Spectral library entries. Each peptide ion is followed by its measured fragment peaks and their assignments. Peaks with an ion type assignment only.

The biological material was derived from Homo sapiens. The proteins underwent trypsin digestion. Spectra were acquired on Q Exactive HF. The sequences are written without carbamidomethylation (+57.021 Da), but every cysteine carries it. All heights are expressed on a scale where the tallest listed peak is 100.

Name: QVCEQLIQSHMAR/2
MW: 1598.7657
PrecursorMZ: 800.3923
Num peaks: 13
133.042 19 immonium C(cam)
200.139 34 a2+
371.137 21 b3-NH3+
418.137 37 int CEQ
601.284 25 y5+
729.339 32 y6+
736.370 100 y12++
791.388 32 prec-H2O++
842.420 77 y7+
955.499 38 y8+
1083.558 33 y9+
1212.585 29 y10+
1372.638 28 y11+
Match confidence: 99%